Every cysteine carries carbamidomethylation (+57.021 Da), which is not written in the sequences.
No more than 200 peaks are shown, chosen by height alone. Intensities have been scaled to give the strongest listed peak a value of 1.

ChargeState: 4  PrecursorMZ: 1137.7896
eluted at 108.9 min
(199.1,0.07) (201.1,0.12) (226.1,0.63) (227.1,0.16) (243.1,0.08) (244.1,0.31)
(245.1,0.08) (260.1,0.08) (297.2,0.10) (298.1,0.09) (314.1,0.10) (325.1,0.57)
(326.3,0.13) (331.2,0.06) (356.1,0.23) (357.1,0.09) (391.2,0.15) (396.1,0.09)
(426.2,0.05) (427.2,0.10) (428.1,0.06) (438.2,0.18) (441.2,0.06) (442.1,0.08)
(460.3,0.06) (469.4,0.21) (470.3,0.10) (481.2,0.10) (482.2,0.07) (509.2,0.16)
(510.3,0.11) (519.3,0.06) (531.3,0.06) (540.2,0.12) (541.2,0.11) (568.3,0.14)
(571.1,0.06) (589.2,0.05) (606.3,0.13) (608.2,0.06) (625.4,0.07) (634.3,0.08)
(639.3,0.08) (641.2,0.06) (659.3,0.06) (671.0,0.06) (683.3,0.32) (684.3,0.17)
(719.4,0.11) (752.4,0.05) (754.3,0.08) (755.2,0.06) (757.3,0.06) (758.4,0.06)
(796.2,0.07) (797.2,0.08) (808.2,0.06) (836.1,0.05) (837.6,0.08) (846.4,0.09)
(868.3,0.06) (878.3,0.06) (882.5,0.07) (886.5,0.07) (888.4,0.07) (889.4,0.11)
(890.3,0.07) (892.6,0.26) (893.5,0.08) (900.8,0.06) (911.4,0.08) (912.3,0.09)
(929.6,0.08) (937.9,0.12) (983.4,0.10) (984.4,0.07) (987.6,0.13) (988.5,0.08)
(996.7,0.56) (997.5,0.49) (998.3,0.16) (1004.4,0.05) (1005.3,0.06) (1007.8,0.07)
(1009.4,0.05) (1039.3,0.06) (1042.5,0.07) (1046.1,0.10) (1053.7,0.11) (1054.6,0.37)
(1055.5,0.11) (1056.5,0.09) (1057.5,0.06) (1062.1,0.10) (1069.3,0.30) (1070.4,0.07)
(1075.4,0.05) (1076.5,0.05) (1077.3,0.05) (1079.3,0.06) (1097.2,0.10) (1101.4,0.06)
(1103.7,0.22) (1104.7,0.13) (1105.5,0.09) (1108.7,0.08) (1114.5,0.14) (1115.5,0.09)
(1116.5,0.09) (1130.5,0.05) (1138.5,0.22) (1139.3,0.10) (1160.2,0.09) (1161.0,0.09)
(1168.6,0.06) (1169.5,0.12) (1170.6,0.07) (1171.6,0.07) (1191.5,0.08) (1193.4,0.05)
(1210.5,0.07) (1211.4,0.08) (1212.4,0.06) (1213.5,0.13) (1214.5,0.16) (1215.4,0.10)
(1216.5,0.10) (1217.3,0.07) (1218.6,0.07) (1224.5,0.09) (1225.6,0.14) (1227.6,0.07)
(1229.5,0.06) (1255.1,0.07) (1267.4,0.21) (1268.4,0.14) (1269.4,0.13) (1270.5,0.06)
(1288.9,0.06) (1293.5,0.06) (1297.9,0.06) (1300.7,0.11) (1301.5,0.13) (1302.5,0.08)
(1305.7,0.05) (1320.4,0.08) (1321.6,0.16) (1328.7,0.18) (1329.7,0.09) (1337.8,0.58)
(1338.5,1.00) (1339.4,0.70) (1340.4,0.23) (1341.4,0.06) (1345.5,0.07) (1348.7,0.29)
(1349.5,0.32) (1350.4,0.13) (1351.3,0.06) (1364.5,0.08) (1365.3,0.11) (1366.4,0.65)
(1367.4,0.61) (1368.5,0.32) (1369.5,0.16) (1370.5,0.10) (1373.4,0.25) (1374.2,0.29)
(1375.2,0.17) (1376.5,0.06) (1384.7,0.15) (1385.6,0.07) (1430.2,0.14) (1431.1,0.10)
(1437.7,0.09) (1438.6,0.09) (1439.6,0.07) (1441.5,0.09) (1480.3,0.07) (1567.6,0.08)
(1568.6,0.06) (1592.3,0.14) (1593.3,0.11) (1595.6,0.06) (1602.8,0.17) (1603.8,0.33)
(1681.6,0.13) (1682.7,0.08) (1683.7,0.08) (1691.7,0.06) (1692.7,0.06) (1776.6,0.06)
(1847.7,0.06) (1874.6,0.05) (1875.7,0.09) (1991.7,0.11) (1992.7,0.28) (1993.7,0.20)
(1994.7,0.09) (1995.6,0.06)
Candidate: no reliable match
Neutral mass: 4547.129 Da

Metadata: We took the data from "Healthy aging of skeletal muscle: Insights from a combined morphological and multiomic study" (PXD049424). The sample derives from Homo sapiens. The sample: material: skeletal muscle biopsy; clinical group: healthy (no neuromuscular disorder); extract: whole tissue protein lysate, tryptic digest. The peptides come from proteins digested with trypsin. The instrument was Orbitrap Fusion Lumos, and the fragmentation method was HCD. Fragment tolerance: 0.5 m/z.